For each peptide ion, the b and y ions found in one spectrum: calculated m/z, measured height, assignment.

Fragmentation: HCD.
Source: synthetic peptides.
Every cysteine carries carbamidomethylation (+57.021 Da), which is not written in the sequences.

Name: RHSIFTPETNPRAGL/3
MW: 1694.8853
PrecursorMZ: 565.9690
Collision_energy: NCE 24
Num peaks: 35
132.102 2 y1
189.123 1 y2
247.645 3 b4²⁺
257.161 3 y5²⁺
260.160 1 y3
294.167 2 b2
314.182 1 y6²⁺
321.180 15 b5²⁺
364.706 3 y7²⁺
371.703 31 b6²⁺
381.199 2 b3
416.262 1 y4
420.230 3 b7²⁺
477.754 100 y9²⁺
484.751 11 b8²⁺
494.283 16 b4
513.314 31 y5
528.278 13 y10²⁺
535.275 5 b9²⁺
592.296 5 b10²⁺
627.357 12 y6
641.352 22 b5
718.873 1 b12²⁺
728.405 23 y7
742.399 49 b6
754.392 1 b13²⁺
782.903 1 b14²⁺
839.452 1 b7
857.448 7 y8
954.500 38 y9
968.495 4 b8
1055.548 2 y10
1069.542 1 b9
1183.585 1 b10
1202.616 1 y11

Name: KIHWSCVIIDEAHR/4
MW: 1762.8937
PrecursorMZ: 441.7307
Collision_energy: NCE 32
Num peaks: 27
156.593 11 y2²⁺
175.119 26 y1
192.111 11 y3²⁺
242.186 1 b2
256.632 3 y4²⁺
283.166 1 b4²⁺
312.178 22 y2
314.146 7 y5²⁺
326.682 4 b5²⁺
370.688 15 y6²⁺
379.245 15 b3
383.215 38 y3
406.697 17 b6²⁺
418.222 1 b10³⁺
427.230 7 y7²⁺
456.231 29 b7²⁺
512.258 44 y4
512.773 10 b8²⁺
565.325 3 b4
627.284 100 y5
652.357 4 b5
740.369 56 y6
812.387 10 b6
853.453 20 y7
911.456 20 b7
952.521 4 y8
1024.540 5 b8

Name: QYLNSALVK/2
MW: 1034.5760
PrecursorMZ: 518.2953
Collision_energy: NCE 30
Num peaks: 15
147.113 41 y1
246.181 29 y2
292.129 12 b2
359.265 13 y3
372.734 9 y7²⁺
405.213 5 b3
430.302 13 y4
454.266 2 y8²⁺
517.334 43 y5
631.377 100 y6
677.325 1 b6
744.461 76 y7
790.409 1 b7
889.478 1 b8
907.525 13 y8

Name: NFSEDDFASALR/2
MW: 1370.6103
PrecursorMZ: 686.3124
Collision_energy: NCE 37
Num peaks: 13
175.119 37 y1
262.119 37 b2
288.203 9 y2
349.151 7 b3
359.240 10 y3
446.272 28 y4
517.309 40 y5
664.378 85 y6
779.405 47 y7
894.432 45 y8
1023.474 36 y9
1110.506 100 y10
1257.575 2 y11

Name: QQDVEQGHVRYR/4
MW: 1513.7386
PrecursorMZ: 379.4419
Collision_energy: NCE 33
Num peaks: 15
175.119 23 y1
244.142 6 y5³⁺
257.124 6 b2
263.149 2 y6³⁺
297.180 15 y4²⁺
338.182 6 y2
365.709 18 y5²⁺
372.151 7 b3
394.220 99 y6²⁺
420.214 3 y10³⁺
458.249 100 y7²⁺
471.220 7 b4
522.770 86 y8²⁺
572.305 7 y9²⁺
629.818 4 y10²⁺

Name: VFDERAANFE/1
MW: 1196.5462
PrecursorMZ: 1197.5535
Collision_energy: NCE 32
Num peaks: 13
295.129 1 y2
362.171 3 b3
409.172 2 y3
480.209 1 y4
491.214 2 b4
647.315 10 b5
707.347 18 y6
718.352 2 b6
789.389 1 b7
836.390 100 y7
903.432 6 b8
951.417 4 y8
1050.500 4 b9

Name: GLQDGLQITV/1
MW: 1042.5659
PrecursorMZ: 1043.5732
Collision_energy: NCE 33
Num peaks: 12
118.086 2 y1
171.113 31 b2
219.134 22 y2
299.171 76 b3
332.218 3 y3
414.198 100 b4
460.277 8 y4
471.220 39 b5
584.304 73 b6
712.362 35 b7
825.446 14 b8
926.494 2 b9

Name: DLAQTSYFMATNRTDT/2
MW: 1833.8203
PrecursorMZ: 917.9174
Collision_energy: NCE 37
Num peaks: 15
229.118 100 b2
300.155 34 b3
428.214 7 b4
492.241 9 y4
606.284 19 y5
707.332 31 y6
778.369 54 y7
779.357 12 b7
909.409 63 y8
1056.478 70 y9
1057.466 29 b9
1219.541 37 y10
1306.573 55 y11
1407.621 44 y12
1606.717 3 y14

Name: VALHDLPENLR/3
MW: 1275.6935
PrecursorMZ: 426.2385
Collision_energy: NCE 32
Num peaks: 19
171.113 9 b2
175.119 20 y1
211.132 1 b4²⁺
268.645 9 b5²⁺
288.203 10 y2
314.674 33 y5²⁺
325.187 1 b6²⁺
402.246 45 y3
421.256 4 b4
497.259 60 y8²⁺
531.289 49 y4
536.283 44 b5
553.801 6 y9²⁺
589.320 12 y10²⁺
628.341 100 y5
649.367 25 b6
741.425 32 y6
856.452 47 y7
993.511 5 y8

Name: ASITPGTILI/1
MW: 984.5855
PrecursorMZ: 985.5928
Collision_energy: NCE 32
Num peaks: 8
245.186 5 y2
272.160 6 b3
373.208 25 b4
470.261 10 b5
613.392 100 y6
628.330 8 b7
714.440 13 y7
741.414 9 b8

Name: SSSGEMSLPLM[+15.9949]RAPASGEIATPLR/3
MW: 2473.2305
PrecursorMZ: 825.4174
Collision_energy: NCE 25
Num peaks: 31
175.119 1 y1
385.256 2 y3
486.303 3 y4
556.309 6 y11²⁺
557.341 6 y5
579.208 3 b6
591.828 1 y12²⁺
646.802 1 b12²⁺
666.240 2 b7
669.878 6 y13²⁺
682.321 6 b13²⁺
730.847 1 b14²⁺
743.396 3 y14²⁺
766.366 2 b15²⁺
779.324 9 b8
799.467 1 y7
799.938 2 y15²⁺
809.882 1 b16²⁺
838.393 1 b17²⁺
848.464 100 y16²⁺
856.489 4 y8
902.914 1 b18²⁺
905.006 8 y17²⁺
943.521 5 y9
948.522 15 y18²⁺
959.456 1 b19²⁺
994.974 1 b20²⁺
1014.558 1 y10
1111.611 9 y11
1182.648 1 y12
1363.634 1 b13

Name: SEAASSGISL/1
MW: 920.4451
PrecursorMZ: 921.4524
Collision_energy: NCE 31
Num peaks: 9
217.082 44 b2
219.134 38 y2
288.119 100 b3
359.156 51 b4
446.188 17 b5
563.304 11 y6
590.242 48 b7
703.326 27 b8
790.358 10 b9

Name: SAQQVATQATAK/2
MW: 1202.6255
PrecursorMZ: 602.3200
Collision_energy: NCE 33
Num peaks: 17
147.113 7 y1
159.076 21 b2
218.150 8 y2
287.135 20 b3
319.198 16 y3
345.693 1 y7²⁺
390.235 18 y4
395.227 1 y8²⁺
415.194 19 b4
459.256 1 y9²⁺
518.293 14 y5
585.299 1 b6
619.341 35 y6
690.378 100 y7
789.446 61 y8
917.505 35 y9
1045.564 5 y10

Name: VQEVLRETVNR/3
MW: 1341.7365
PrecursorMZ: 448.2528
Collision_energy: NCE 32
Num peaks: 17
175.119 9 y1
228.134 8 b2
289.162 2 y2
357.177 2 b3
387.714 4 y6²⁺
388.230 3 y3
444.257 9 y7²⁺
456.245 1 b4
489.278 5 y4
493.791 22 y8²⁺
527.798 1 b9²⁺
558.312 100 y9²⁺
618.321 6 y5
622.341 73 y10²⁺
774.422 1 y6
854.473 1 b7
955.521 1 b8